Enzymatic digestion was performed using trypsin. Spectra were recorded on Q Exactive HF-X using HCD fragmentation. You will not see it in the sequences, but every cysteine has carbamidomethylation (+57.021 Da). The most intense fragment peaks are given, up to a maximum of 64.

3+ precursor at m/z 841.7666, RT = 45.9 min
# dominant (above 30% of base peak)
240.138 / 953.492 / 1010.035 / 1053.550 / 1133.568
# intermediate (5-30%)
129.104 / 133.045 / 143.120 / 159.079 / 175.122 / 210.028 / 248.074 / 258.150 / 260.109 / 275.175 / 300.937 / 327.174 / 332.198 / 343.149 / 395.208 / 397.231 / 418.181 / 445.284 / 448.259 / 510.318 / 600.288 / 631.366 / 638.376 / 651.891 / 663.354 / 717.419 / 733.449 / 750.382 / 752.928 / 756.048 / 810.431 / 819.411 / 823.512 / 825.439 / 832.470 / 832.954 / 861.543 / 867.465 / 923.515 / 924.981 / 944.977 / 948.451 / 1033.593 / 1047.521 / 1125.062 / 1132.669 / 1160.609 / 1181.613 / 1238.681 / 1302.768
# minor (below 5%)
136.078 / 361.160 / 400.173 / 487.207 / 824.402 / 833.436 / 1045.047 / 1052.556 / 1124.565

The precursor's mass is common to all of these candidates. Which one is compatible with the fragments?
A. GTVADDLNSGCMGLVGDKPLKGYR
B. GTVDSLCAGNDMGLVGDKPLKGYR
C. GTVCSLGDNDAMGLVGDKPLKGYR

C (GTVCSLGDNDAMGLVGDKPLKGYR). Matched b and y ions by option: 11 for A, 11 for B and 18 for C.

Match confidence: 90%
Peak annotations:
m/z 133.045: imm C(cam)
m/z 136.078: imm Y
m/z 159.079: b2
m/z 175.122: y1
m/z 240.138: b3-H2O
m/z 248.074: int CS
m/z 258.150: b3
m/z 260.109: int VC
m/z 343.149: int TVC-H2O
m/z 361.160: int TVC
m/z 395.208: y3
m/z 400.173: b4-H2O
m/z 418.181: b4
m/z 487.207: b5-H2O
m/z 600.288: b6-H2O
m/z 651.891: y12^2
m/z 717.419: y13^2
m/z 733.449: y6
m/z 752.928: y14^2
m/z 756.048: y21^3
m/z 861.543: y7
m/z 867.465: y16^2
m/z 924.981: y17^2
m/z 944.977: y18-NH3^2
m/z 953.492: y18^2
m/z 1010.035: y19^2
m/z 1033.593: y9
m/z 1045.047: y20-NH3^2
m/z 1053.550: y20^2
m/z 1124.565: y21-H2O^2
m/z 1125.062: y21-NH3^2
m/z 1132.669: y10
m/z 1133.568: y21^2
m/z 1302.768: y12